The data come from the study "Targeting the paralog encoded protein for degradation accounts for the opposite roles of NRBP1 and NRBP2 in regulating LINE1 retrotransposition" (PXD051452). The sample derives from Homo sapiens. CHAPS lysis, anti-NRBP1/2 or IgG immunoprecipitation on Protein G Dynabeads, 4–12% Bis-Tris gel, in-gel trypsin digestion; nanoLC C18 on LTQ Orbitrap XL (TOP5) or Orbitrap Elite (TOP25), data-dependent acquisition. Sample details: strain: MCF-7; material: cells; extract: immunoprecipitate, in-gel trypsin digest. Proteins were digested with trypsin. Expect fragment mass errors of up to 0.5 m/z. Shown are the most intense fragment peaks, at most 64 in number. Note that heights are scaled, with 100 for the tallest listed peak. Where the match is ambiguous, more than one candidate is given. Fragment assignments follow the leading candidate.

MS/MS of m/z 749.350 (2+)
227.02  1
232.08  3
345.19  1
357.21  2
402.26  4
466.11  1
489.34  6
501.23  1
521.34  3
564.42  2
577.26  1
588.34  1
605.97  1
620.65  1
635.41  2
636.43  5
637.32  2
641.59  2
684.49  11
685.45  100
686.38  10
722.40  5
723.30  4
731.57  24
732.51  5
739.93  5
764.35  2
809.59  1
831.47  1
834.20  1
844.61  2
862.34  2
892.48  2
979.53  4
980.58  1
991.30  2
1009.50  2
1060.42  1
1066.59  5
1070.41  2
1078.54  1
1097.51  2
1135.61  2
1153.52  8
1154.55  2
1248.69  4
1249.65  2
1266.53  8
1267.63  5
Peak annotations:
232.08  y2 +GR
402.26  y4 +GI
489.34  y5 +S
636.43  y6 +F
764.35  y7 +Q
892.48  y8 +Q
979.53  y9 +S
1066.59  y10 +S
862.34  b8
1009.50  b9 +F
1266.53  b12 +SGI
501.23  b5-H2O
991.30  b9-H2O
1248.69  b12-H2O
1153.52  b11 or y11
637.32  y6 13C
980.58  y9 13C
1267.63  b12 13C
Suggested sequence: (ac)-SSQSSSQQFSGIGR (0.85)
Theoretical neutral mass: 1496.6855 Da
Explained intensity: 25%
Bond coverage: 8 of 13
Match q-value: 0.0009
Protein match: Probable ATP-dependent RNA helicase DDX17 (DDX17, Q92841)
Protein positions: 671-684